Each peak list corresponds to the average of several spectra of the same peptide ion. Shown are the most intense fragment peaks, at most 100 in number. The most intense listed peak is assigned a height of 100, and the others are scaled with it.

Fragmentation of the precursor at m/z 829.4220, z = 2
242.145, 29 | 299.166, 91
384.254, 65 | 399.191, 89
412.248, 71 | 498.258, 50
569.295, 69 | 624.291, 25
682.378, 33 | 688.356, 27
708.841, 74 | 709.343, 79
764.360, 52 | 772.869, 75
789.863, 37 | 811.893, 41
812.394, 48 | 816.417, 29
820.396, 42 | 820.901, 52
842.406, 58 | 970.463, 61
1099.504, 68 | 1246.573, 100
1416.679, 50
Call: IQGIFEQC[Carbamidomethyl]LAVHDK 0.99
Modified residues: carbamidomethylation on C8; Elemental formula: C73H116N20O22S; Share of listed intensity explained: 89%; Residues the ladder does not order: H12-K14
Assignments: 399.191 -> y3 +HDK, 498.258 -> y4 +V, 569.295 -> y5 +A, 682.378 -> y6 +L, 842.406 -> y7 +C[Carbamidomethyl], 970.463 -> y8 +Q, 1099.504 -> y9 +E, 1246.573 -> y10 +F, 1416.679 -> y12 +GI, 708.841 -> y12++, 772.869 -> y13++ +Q, 242.145 -> b2 +IQ, 299.166 -> b3 +G, 412.248 -> b4 +I, 688.356 -> b6 +FE, 816.417 -> b7 +Q, 764.360 -> y13-NH3++, 384.254 -> a4, 820.396 -> precursor-H2O++, 820.901 -> precursor-NH3++, 709.343 -> y12++ isotope

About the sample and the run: The sample originates from Zea mays. MS2 fragmentation method: CID.